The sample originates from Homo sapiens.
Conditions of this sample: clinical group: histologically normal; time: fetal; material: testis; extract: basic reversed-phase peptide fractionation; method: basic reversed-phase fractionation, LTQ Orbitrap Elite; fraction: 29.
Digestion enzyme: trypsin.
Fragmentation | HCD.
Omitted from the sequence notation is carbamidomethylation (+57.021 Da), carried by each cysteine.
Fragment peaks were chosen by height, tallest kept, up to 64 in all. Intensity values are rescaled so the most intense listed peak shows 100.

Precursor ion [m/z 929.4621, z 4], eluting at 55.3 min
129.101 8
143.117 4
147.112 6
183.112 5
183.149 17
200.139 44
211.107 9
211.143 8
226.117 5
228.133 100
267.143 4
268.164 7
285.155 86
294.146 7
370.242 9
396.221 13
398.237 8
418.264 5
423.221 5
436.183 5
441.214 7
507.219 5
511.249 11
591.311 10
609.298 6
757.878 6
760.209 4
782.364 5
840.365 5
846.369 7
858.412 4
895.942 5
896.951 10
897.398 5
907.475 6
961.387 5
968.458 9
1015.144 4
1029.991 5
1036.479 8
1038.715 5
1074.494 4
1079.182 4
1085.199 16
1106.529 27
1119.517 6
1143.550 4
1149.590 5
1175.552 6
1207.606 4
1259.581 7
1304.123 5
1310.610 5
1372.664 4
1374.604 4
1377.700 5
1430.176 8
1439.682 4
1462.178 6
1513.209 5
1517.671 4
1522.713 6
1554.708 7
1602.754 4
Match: NLGIPLGQDAEEKIFTTGDVNKDGKLDFEEFM(+15.99)K - 90%
Modifications: oxidation on M32
Elemental formula: C164H256N40O56S
Precursor error: +1.6 ppm
Intensity explained: 69%
Cleavages seen: 15 of 32
Source protein: Mitochondrial adenyl nucleotide antiporter SLC25A24 (SLC25A24, Q6NUK1)
Protein's organism: Homo sapiens
Precursor neutral mass: 3713.819 Da
Order taken from the database: N1-L2, P5-L6, G7-E11, E12-K13, I14-D19, V20-K22, G24-K25, F28-E30
Identified fragments:
- 147.112: y1
- 294.146: y2
- 441.214: y3
- 846.369: y6
- 961.387: y7
- 1074.494: y8
- 1259.581: y10
- 1374.604: y11
- 858.412: y14(2+)
- 1175.552: y20(2+)
- 1304.123: y22(2+)
- 1036.479: y27(3+)
- 1106.529: y29(3+)
- 228.133: b2
- 285.155: b3
- 398.237: b4
- 1377.700: b26(2+)
- 129.101: y1-H2O
- 782.364: y6-CH4SO
- 897.398: y7-CH4SO
- 1310.610: y11-CH4SO
- 211.107: b2-NH3
- 267.143: b3-H2O
- 200.139: a2
- 370.242: a4
- 183.149: IP-CO internal
- 211.143: IP internal
- 268.164: GIP internal
- 396.221: PLGQ internal
- 511.249: PLGQD internal